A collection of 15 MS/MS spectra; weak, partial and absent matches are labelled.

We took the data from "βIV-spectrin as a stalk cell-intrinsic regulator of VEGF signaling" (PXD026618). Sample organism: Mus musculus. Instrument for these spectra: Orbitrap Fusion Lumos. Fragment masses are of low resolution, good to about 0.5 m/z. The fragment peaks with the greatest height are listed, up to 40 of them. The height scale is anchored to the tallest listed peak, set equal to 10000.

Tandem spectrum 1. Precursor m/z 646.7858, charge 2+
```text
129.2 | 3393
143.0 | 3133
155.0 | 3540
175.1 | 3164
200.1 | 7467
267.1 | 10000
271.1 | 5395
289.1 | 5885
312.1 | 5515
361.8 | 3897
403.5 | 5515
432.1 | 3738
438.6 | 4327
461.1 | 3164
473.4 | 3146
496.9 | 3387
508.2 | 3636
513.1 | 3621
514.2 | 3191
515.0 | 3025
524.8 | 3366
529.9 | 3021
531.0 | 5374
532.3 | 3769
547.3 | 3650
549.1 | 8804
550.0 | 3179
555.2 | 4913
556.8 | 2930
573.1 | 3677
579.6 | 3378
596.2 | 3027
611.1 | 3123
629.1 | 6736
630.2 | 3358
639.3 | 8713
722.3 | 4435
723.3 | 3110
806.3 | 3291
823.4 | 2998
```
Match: GAAATTT(ph)PTEHR (90%); alternatively GAAATT(ph)TPTEHR (5%)
Positional isomers that this scan does not fully resolve.
Modified residues: phosphorylation on T7; Formula: C49H82N17O22P; Calculated monoisotopic mass: 1291.5558 Da
Fragment annotation for the leading candidate:
```text
129.2 | 3393 b(2)
143.0 | 3133 unknown
155.0 | 3540 unknown
175.1 | 3164 y(1)
200.1 | 7467 b(3)
267.1 | 10000 unknown
271.1 | 5395 b(4)
289.1 | 5885 unknown
312.1 | 5515 y(2)
361.8 | 3897 unknown
403.5 | 5515 unknown
432.1 | 3738 unknown
438.6 | 4327 unknown
461.1 | 3164 unknown
473.4 | 3146 unknown
496.9 | 3387 unknown
508.2 | 3636 unknown
513.1 | 3621 unknown
514.2 | 3191 unknown
515.0 | 3025 unknown
524.8 | 3366 unknown
529.9 | 3021 unknown
531.0 | 5374 unknown
532.3 | 3769 unknown
547.3 | 3650 y(9) 2+
549.1 | 8804 unknown
550.0 | 3179 unknown
555.2 | 4913 unknown
556.8 | 2930 unknown
573.1 | 3677 unknown
579.6 | 3378 unknown
596.2 | 3027 unknown
611.1 | 3123 unknown
629.1 | 6736 unknown
630.2 | 3358 unknown
639.3 | 8713 y(5)
722.3 | 4435 y(6)-H3PO4
723.3 | 3110 unknown
806.3 | 3291 unknown
823.4 | 2998 y(7)-H3PO4
```

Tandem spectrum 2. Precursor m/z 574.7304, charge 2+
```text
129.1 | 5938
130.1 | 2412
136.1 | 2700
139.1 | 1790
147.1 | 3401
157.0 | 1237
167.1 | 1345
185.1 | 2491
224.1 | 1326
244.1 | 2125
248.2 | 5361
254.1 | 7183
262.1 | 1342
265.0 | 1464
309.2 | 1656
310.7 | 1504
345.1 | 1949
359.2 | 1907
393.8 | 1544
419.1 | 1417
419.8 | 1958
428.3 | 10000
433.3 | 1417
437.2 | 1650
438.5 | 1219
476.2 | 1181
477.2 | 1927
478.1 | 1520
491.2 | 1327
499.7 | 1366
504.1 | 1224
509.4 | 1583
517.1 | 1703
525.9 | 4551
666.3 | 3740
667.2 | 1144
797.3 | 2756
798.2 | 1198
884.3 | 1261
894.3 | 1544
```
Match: S(ph)PSMSTTETK (98%)
Modified residues: phosphorylation on S1; Formula: C42H74N11O22PS; Calculated monoisotopic mass: 1147.4468 Da
Fragment annotation:
```text
129.1 | 5938 y(1)-H2O
130.1 | 2412 unknown
136.1 | 2700 unknown
139.1 | 1790 unknown
147.1 | 3401 y(1)
157.0 | 1237 unknown
167.1 | 1345 b(2)-H3PO4
185.1 | 2491 unknown
224.1 | 1326 unknown
244.1 | 2125 unknown
248.2 | 5361 y(2)
254.1 | 7183 b(3)-H3PO4
262.1 | 1342 unknown
265.0 | 1464 b(2)
309.2 | 1656 unknown
310.7 | 1504 unknown
345.1 | 1949 unknown
359.2 | 1907 y(3)-H2O
393.8 | 1544 unknown
419.1 | 1417 unknown
419.8 | 1958 unknown
428.3 | 10000 unknown
433.3 | 1417 unknown
437.2 | 1650 unknown
438.5 | 1219 unknown
476.2 | 1181 unknown
477.2 | 1927 unknown
478.1 | 1520 unknown
491.2 | 1327 y(9) 2+
499.7 | 1366 unknown
504.1 | 1224 unknown
509.4 | 1583 unknown
517.1 | 1703 unknown
525.9 | 4551 parent-H3PO4 2+
666.3 | 3740 y(6)
667.2 | 1144 y(6) M+1
797.3 | 2756 y(7)
798.2 | 1198 y(7) M+1
884.3 | 1261 y(8)
894.3 | 1544 unknown
```

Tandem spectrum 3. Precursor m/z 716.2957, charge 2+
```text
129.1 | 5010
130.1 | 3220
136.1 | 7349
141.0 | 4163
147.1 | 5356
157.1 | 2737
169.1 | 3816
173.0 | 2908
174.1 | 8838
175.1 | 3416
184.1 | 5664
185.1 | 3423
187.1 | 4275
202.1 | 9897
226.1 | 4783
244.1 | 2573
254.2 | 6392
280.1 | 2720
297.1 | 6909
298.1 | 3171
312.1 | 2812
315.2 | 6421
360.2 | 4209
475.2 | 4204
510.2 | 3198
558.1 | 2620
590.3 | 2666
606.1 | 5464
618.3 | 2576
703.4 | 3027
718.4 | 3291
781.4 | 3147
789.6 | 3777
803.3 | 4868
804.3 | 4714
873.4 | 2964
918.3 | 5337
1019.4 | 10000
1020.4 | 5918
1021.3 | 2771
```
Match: NSITDS(ph)QMDNVK (98%)
Modified residues: phosphorylation on S6; Formula: C53H91N16O26PS; Calculated monoisotopic mass: 1430.5749 Da
Fragment annotation:
```text
129.1 | 5010 y(1)-H2O
130.1 | 3220 unknown
136.1 | 7349 unknown
141.0 | 4163 unknown
147.1 | 5356 y(1)
157.1 | 2737 unknown
169.1 | 3816 unknown
173.0 | 2908 unknown
174.1 | 8838 a(2)
175.1 | 3416 unknown
184.1 | 5664 b(2)-H2O
185.1 | 3423 unknown
187.1 | 4275 unknown
202.1 | 9897 b(2)
226.1 | 4783 unknown
244.1 | 2573 unknown
254.2 | 6392 unknown
280.1 | 2720 unknown
297.1 | 6909 b(3)-H2O
298.1 | 3171 unknown
312.1 | 2812 unknown
315.2 | 6421 b(3)
360.2 | 4209 y(3)
475.2 | 4204 y(4)
510.2 | 3198 y(9)-H3PO4 2+
558.1 | 2620 unknown
590.3 | 2666 unknown
606.1 | 5464 y(5)
618.3 | 2576 unknown
703.4 | 3027 unknown
718.4 | 3291 unknown
781.4 | 3147 unknown
789.6 | 3777 unknown
803.3 | 4868 y(7)-H3PO4
804.3 | 4714 unknown
873.4 | 2964 unknown
918.3 | 5337 y(8)-H3PO4
1019.4 | 10000 y(9)-H3PO4
1020.4 | 5918 y(9)-H3PO4 M+1
1021.3 | 2771 unknown
```

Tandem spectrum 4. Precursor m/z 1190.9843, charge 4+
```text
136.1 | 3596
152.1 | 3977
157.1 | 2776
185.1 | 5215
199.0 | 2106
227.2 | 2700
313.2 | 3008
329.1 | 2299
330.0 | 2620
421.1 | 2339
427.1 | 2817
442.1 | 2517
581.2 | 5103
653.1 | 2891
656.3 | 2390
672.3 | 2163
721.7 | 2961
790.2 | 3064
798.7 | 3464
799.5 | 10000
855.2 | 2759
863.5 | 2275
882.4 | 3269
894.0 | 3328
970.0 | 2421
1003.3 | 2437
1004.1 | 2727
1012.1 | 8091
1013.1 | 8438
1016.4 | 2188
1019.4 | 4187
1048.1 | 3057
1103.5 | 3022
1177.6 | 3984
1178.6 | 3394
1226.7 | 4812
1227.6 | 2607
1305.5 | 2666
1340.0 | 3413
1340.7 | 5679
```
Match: no peptide assigned

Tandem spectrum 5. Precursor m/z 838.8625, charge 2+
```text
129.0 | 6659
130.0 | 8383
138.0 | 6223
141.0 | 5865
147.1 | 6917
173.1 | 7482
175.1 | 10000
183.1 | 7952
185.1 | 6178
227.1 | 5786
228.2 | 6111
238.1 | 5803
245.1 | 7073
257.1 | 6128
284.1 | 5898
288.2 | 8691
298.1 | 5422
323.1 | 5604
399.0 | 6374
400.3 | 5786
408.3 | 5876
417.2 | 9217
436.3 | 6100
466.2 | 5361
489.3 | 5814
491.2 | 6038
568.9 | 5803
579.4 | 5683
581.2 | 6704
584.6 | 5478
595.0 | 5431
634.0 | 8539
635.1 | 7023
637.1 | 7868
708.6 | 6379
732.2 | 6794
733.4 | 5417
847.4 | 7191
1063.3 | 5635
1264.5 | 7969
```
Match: LNSGGSSEDS(ph)FVEIR (70%); alternatively LNSGGSS(ph)EDSFVEIR (25%)
Positional isomers that this scan does not fully resolve.
Fragment annotation for the leading candidate:
```text
129.0 | 6659 unknown
130.0 | 8383 unknown
138.0 | 6223 unknown
141.0 | 5865 unknown
147.1 | 6917 unknown
173.1 | 7482 unknown
175.1 | 10000 y(1)
183.1 | 7952 unknown
185.1 | 6178 unknown
227.1 | 5786 unknown
228.2 | 6111 b(2)
238.1 | 5803 unknown
245.1 | 7073 unknown
257.1 | 6128 unknown
284.1 | 5898 unknown
288.2 | 8691 y(2)
298.1 | 5422 b(3)-NH3
323.1 | 5604 unknown
399.0 | 6374 unknown
400.3 | 5786 unknown
408.3 | 5876 unknown
417.2 | 9217 y(3)
436.3 | 6100 unknown
466.2 | 5361 unknown
489.3 | 5814 unknown
491.2 | 6038 unknown
568.9 | 5803 unknown
579.4 | 5683 unknown
581.2 | 6704 y(9) 2+
584.6 | 5478 unknown
595.0 | 5431 unknown
634.0 | 8539 unknown
635.1 | 7023 unknown
637.1 | 7868 unknown
708.6 | 6379 unknown
732.2 | 6794 b(8)
733.4 | 5417 unknown
847.4 | 7191 y(7)-H3PO4 or b(9)
1063.3 | 5635 unknown
1264.5 | 7969 y(12)-H3PO4
```

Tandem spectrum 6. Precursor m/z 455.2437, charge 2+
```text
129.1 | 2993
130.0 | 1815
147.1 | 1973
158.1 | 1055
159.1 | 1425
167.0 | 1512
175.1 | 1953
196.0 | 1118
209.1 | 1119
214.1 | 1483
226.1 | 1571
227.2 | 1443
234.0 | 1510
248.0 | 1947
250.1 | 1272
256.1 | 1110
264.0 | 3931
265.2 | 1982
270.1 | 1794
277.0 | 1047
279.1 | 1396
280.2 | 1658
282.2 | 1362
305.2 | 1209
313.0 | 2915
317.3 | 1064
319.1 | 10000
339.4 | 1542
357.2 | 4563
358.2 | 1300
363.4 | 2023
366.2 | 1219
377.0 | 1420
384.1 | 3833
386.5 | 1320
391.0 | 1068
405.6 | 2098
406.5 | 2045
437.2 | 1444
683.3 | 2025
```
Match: KPS(ph)LVASK (95%)
Modified residues: phosphorylation on S3; Formula: C37H69N10O14P; Calculated monoisotopic mass: 908.4732 Da
Fragment annotation:
```text
129.1 | 2993 y(1)-H2O
130.0 | 1815 unknown
147.1 | 1973 y(1)
158.1 | 1055 unknown
159.1 | 1425 unknown
167.0 | 1512 unknown
175.1 | 1953 unknown
196.0 | 1118 unknown
209.1 | 1119 b(2)-NH3
214.1 | 1483 unknown
226.1 | 1571 b(2)
227.2 | 1443 unknown
234.0 | 1510 y(2)
248.0 | 1947 unknown
250.1 | 1272 unknown
256.1 | 1110 unknown
264.0 | 3931 unknown
265.2 | 1982 unknown
270.1 | 1794 unknown
277.0 | 1047 unknown
279.1 | 1396 unknown
280.2 | 1658 unknown
282.2 | 1362 unknown
305.2 | 1209 y(3)
313.0 | 2915 unknown
317.3 | 1064 unknown
319.1 | 10000 unknown
339.4 | 1542 unknown
357.2 | 4563 unknown
358.2 | 1300 unknown
363.4 | 2023 unknown
366.2 | 1219 unknown
377.0 | 1420 unknown
384.1 | 3833 unknown
386.5 | 1320 unknown
391.0 | 1068 unknown
405.6 | 2098 unknown
406.5 | 2045 unknown
437.2 | 1444 unknown
683.3 | 2025 y(7)-H3PO4
```

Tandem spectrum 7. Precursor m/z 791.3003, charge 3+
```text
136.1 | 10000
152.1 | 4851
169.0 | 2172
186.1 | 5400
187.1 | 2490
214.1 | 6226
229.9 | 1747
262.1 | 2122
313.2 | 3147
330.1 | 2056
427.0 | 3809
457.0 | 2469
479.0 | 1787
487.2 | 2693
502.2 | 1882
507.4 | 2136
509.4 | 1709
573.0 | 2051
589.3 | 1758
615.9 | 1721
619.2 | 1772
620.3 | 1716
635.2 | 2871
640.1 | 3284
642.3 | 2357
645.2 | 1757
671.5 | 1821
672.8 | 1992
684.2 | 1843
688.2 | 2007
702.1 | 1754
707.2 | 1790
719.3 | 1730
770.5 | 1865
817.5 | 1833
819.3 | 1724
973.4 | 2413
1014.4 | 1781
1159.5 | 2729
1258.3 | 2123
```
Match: none found

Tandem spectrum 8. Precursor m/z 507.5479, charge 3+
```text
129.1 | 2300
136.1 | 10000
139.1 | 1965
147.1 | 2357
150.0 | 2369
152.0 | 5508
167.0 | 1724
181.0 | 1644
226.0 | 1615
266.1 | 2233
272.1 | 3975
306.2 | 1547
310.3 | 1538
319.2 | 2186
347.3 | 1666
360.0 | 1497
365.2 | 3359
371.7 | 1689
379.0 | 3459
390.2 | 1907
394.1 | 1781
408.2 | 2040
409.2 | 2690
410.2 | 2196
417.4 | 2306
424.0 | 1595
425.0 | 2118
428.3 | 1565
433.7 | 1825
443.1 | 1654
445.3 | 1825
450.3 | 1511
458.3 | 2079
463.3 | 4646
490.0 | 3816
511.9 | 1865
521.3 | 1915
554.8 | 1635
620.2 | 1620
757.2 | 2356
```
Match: QSS(ph)PPASS(ph)PIHPR (50%); alternatively QS(ph)SPPASS(ph)PIHPR (20%); alternatively QSS(ph)PPAS(ph)SPIHPR (10%); alternatively QSSPPAS(ph)S(ph)PIHPR (10%)
Positional isomers that this scan does not fully resolve.
Fragment annotation for the leading candidate:
```text
129.1 | 2300 unknown
136.1 | 10000 unknown
139.1 | 1965 unknown
147.1 | 2357 unknown
150.0 | 2369 unknown
152.0 | 5508 unknown
167.0 | 1724 unknown
181.0 | 1644 unknown
226.0 | 1615 unknown
266.1 | 2233 unknown
272.1 | 3975 y(2)
306.2 | 1547 unknown
310.3 | 1538 y(5) 2+
319.2 | 2186 b(7)-H3PO4 2+
347.3 | 1666 unknown
360.0 | 1497 unknown
365.2 | 3359 b(3)-H2O
371.7 | 1689 unknown
379.0 | 3459 unknown
390.2 | 1907 unknown
394.1 | 1781 y(6) 2+
408.2 | 2040 unknown
409.2 | 2690 y(3)
410.2 | 2196 unknown
417.4 | 2306 unknown
424.0 | 1595 y(8)-H3PO4 2+
425.0 | 2118 unknown
428.3 | 1565 unknown
433.7 | 1825 unknown
443.1 | 1654 unknown
445.3 | 1825 unknown
450.3 | 1511 unknown
458.3 | 2079 unknown
463.3 | 4646 unknown
490.0 | 3816 unknown
511.9 | 1865 unknown
521.3 | 1915 y(9) 2+
554.8 | 1635 unknown
620.2 | 1620 unknown
757.2 | 2356 unknown
```

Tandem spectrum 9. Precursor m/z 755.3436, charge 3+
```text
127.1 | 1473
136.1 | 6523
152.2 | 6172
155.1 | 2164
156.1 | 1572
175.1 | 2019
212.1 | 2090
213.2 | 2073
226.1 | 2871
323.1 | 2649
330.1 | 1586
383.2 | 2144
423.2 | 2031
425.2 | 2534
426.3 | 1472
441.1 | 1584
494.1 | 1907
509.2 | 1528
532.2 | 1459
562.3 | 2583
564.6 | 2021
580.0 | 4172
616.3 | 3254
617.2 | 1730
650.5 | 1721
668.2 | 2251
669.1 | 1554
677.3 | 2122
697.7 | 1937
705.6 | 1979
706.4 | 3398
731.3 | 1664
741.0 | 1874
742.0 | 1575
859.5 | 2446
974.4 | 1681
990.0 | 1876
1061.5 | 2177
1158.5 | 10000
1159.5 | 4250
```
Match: not identified

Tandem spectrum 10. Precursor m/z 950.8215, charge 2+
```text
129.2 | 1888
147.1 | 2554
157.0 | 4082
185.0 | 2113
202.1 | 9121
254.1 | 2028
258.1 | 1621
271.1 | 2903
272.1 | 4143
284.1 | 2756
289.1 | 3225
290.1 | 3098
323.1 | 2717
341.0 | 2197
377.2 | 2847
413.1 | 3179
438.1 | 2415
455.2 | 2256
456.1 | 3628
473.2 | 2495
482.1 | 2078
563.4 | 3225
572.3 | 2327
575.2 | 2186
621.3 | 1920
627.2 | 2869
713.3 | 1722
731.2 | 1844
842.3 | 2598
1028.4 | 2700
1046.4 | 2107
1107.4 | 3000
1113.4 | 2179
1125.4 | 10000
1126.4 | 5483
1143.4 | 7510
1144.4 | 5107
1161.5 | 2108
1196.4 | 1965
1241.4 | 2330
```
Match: unidentified

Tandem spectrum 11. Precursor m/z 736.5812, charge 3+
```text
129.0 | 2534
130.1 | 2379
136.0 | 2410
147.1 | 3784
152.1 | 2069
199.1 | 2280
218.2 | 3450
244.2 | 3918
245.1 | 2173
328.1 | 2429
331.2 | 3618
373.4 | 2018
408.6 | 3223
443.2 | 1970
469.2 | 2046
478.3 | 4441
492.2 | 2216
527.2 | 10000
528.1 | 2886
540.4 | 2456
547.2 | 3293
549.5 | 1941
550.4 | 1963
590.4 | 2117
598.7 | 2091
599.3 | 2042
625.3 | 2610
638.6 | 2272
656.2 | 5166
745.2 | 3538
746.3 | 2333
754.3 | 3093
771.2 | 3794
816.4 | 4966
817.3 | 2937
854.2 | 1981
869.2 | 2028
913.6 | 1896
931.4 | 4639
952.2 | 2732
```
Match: GRES(ph)DEDT(ph)EDAS(ph)ETDLAK (90%); alternatively GRES(ph)DEDT(ph)EDASET(ph)DLAK (5%)
Positional isomers that this scan does not fully resolve.
Modified residues: phosphorylation on S4, phosphorylation on T8 and phosphorylation on S12; Formula: C76H125N22O48P3; Calculated monoisotopic mass: 2206.7229 Da
Fragment annotation for the leading candidate:
```text
129.0 | 2534 y(1)-H2O
130.1 | 2379 unknown
136.0 | 2410 unknown
147.1 | 3784 y(1)
152.1 | 2069 unknown
199.1 | 2280 unknown
218.2 | 3450 y(2)
244.2 | 3918 unknown
245.1 | 2173 unknown
328.1 | 2429 unknown
331.2 | 3618 y(3)
373.4 | 2018 y(7)-H3PO4 2+
408.6 | 3223 unknown
443.2 | 1970 unknown
469.2 | 2046 unknown
478.3 | 4441 unknown
492.2 | 2216 b(4)-H2O
527.2 | 10000 b(5)-H3PO4
528.1 | 2886 b(5)-H3PO4 M+1
540.4 | 2456 unknown
547.2 | 3293 y(5)
549.5 | 1941 unknown
550.4 | 1963 unknown
590.4 | 2117 b(9) 2+
598.7 | 2091 b(10)-H3PO4 2+
599.3 | 2042 unknown
625.3 | 2610 b(5)
638.6 | 2272 unknown
656.2 | 5166 b(6)-H3PO4
745.2 | 3538 unknown
746.3 | 2333 unknown
754.3 | 3093 b(6)
771.2 | 3794 b(7)-H3PO4
816.4 | 4966 y(8)-H3PO4
817.3 | 2937 y(8)-H3PO4 M+1
854.2 | 1981 unknown
869.2 | 2028 b(7)
913.6 | 1896 unknown
931.4 | 4639 unknown
952.2 | 2732 b(8)-H3PO4
```

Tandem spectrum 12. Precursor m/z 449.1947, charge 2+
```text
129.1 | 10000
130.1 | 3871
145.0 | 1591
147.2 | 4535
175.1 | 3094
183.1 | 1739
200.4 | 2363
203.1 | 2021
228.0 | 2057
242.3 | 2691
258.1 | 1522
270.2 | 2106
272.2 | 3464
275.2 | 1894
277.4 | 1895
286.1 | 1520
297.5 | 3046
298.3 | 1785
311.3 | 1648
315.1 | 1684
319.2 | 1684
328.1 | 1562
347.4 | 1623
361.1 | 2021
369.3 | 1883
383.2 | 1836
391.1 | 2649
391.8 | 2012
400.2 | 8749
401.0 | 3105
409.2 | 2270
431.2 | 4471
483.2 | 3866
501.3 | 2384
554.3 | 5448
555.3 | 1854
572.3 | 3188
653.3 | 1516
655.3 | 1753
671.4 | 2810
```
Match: SGT(ph)ATPQR (60%); alternatively S(ph)GTATPQR (35%)
Positional isomers that this scan does not fully resolve.
Fragment annotation for the leading candidate:
```text
129.1 | 10000 unknown
130.1 | 3871 unknown
145.0 | 1591 b(2)
147.2 | 4535 unknown
175.1 | 3094 y(1)
183.1 | 1739 unknown
200.4 | 2363 unknown
203.1 | 2021 unknown
228.0 | 2057 b(3)-H3PO4
242.3 | 2691 unknown
258.1 | 1522 unknown
270.2 | 2106 unknown
272.2 | 3464 unknown
275.2 | 1894 unknown
277.4 | 1895 unknown
286.1 | 1520 y(2)-NH3
297.5 | 3046 unknown
298.3 | 1785 unknown
311.3 | 1648 unknown
315.1 | 1684 unknown
319.2 | 1684 unknown
328.1 | 1562 unknown
347.4 | 1623 unknown
361.1 | 2021 unknown
369.3 | 1883 unknown
383.2 | 1836 y(3)-NH3
391.1 | 2649 unknown
391.8 | 2012 unknown
400.2 | 8749 unknown
401.0 | 3105 unknown
409.2 | 2270 unknown
431.2 | 4471 unknown
483.2 | 3866 unknown
501.3 | 2384 y(4)
554.3 | 5448 unknown
555.3 | 1854 unknown
572.3 | 3188 y(5)
653.3 | 1516 unknown
655.3 | 1753 y(6)-H3PO4
671.4 | 2810 unknown
```

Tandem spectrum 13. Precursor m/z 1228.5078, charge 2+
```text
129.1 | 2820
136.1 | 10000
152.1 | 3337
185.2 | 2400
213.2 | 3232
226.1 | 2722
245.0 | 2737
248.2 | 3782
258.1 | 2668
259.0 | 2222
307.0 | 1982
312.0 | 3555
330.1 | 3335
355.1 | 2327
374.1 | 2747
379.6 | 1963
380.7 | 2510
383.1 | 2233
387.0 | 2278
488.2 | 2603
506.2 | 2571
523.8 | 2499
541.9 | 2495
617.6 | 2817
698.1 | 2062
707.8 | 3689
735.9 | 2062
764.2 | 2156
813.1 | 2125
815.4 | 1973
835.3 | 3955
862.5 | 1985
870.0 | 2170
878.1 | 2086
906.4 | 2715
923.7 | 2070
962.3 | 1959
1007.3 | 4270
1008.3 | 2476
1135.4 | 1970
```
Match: none found

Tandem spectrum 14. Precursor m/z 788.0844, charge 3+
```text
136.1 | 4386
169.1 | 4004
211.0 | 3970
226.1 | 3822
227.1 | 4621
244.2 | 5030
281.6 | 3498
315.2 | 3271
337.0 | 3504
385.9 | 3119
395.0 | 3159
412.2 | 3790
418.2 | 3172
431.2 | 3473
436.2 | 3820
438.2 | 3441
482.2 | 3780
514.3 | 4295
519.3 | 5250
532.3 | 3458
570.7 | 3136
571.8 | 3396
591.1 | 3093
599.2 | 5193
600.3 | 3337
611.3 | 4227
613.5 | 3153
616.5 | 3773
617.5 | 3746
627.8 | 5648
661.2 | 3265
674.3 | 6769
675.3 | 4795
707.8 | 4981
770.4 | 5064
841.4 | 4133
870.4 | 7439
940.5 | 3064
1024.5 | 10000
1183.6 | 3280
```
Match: no reliable match

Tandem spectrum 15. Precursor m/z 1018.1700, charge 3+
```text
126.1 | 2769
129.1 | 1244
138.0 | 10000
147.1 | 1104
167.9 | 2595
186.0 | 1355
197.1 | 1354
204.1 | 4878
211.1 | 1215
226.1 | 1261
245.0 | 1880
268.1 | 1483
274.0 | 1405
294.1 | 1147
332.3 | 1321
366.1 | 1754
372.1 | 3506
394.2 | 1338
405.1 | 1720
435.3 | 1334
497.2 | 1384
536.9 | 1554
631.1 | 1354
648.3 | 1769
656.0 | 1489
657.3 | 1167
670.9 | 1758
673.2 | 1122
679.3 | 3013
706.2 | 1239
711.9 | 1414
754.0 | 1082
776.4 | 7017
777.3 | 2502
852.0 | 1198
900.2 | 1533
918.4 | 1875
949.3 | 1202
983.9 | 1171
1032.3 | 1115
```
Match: not identified